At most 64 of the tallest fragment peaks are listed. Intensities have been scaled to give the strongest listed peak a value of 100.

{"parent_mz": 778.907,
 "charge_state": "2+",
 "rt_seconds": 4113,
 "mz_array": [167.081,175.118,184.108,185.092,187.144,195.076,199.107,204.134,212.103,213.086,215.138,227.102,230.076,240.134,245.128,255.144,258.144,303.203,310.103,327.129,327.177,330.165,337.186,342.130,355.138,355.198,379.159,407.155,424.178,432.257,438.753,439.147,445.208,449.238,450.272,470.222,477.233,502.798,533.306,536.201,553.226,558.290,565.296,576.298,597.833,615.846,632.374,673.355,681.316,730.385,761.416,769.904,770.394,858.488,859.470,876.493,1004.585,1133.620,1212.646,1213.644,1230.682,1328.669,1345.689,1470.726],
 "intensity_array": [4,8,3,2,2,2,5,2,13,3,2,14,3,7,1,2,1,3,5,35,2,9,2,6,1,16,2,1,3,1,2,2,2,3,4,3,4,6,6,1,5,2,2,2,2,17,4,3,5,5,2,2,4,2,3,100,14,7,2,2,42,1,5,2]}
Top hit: PNDPEKPFVTSGIR
Chance of being right: 0.99
Chemical formula: C69H109N19O22
Calculated mass: 1555.7995 Da
Bonds covered: 10 of 13
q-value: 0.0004
Protein match: Serine hydroxymethyltransferase (glyA, Q1LJX3)
Position in protein: 441-454
Species: Cupriavidus metallidurans
Neutral mass: 1555.799 Da
Fragment annotation:
y8 876.493
y11 1230.682
b3 327.129
y11(2+) 615.846
PEK internal 355.198
y9 1004.585
PE internal 227.102
b2 212.103
y1 175.118
y10 1133.620
EK-H2O internal 240.134
y9(2+) 502.798
y5 533.306
DPE internal 342.130
y13(2+) 730.385
y12 1345.689
b6 681.316
b5 553.226
b3-NH3 310.103
PE-CO internal 199.107
precursor-NH3(2+) 770.394
y6 632.374
a2 184.108
DPEK internal 470.222
y12(2+) 673.355
y8-NH3 859.470
DP internal 213.086
b4 424.178
ND internal 230.076
DP-CO internal 185.092
y11-NH3 1213.644
y8-H2O 858.488
precursor-H2O(2+) 769.904
PEK-H2O internal 337.186
b2-NH3 195.076
y8(2+) 438.753
y4 432.257
b4-NH3 407.155
PF internal 245.128
EK internal 258.144
y12-NH3 1328.669
b5-NH3 536.201

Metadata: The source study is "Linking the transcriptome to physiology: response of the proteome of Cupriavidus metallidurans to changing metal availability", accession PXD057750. organism=Cupriavidus metallidurans CH34. Sample details: medium: Tris-buffered mineral salt medium with sodium gluconate. Enzymatic digestion was performed using trypsin. Instrument = Orbitrap Exploris 480; fragmentation = HCD.